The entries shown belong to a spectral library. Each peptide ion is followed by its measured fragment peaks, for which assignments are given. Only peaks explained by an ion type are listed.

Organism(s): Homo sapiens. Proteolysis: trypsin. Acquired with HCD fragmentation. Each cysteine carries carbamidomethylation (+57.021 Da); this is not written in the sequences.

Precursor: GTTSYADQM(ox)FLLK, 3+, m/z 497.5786
120.0813 28 imm. F
129.1022 33 y1-H2O
130.0864 25 y1-NH3
131.0815 28 a2
136.0759 87 imm. Y
141.0669 13 b2-H2O
147.1129 94 y1
159.0771 33 b2
207.1129 32 int. YA-CO
235.1076 25 int. YA
242.1141 25 b3-H2O
260.1979 81 y2
373.2821 25 y3
520.3538 90 y4
667.3803 100 y5
910.4777 27 y7
Probability: 0.99

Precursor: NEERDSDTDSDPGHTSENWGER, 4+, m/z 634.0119
110.0724 41 imm. H
159.0933 21 imm. W
175.1205 16 y1
195.0890 15 int. GH
199.0739 26 int. DT-H2O
216.0995 29 a2
217.0837 22 int. DT
226.0838 22 b2-H2O
244.0951 17 b2
292.1427 23 int. PGH
361.1855 44 y3
465.6792 7 b8-NH3++
474.1971 17 b8++
523.1932 8 b9-NH3++
547.2674 21 y4
549.2486 49 y9-H2O++
558.2535 52 y9++
577.7574 14 y10-H2O++
586.7621 8 y10++
626.2845 100 y11-H2O++
644.2746 15 b5
661.3082 18 y5
692.8007 22 y12++
714.2746 8 b6-NH3
727.3102 14 y13-H2O++
727.8127 18 y13-NH3++
736.3205 47 y13++
763.9872 24 y20+++
784.8259 15 y14-H2O++
790.3552 8 y6
793.8284 35 y14++
829.3038 24 b7-NH3
844.3569 20 y15++
846.3283 66 b7
877.3857 54 y7
960.4183 7 y8-H2O
978.4359 71 y8
1045.3845 8 b9-NH3
1062.4036 8 b9
1269.5670 7 y11
Probability: 0.99